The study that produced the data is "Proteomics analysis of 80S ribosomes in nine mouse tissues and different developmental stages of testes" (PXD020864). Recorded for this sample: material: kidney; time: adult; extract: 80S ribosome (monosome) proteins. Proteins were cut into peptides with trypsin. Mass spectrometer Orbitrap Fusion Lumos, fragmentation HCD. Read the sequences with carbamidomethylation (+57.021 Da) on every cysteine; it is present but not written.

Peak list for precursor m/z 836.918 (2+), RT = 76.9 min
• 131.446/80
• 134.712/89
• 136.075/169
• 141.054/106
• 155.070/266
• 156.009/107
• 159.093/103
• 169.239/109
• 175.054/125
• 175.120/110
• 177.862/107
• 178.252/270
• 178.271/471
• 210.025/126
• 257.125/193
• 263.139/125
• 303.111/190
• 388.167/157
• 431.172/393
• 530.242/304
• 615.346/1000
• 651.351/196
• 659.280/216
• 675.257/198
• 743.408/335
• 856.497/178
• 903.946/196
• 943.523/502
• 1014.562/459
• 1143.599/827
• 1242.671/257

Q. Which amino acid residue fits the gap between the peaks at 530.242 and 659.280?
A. They sit 129.038 apart, and that matches glutamate (E) (residue mass 129.043).

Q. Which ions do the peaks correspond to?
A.
ion	m/z
y1	175.120
y5	615.346
y6	743.408
y7	856.497
y8	943.523
y9	1014.562
y10	1143.599
y11	1242.671
b1	175.054
b2	303.111
b3	431.172
b4	530.242
b5	659.280
int. QQ	257.125

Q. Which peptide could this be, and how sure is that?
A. (+43.01)-MQQVEASLQPETLR
Conf.: probable
Runners-up: none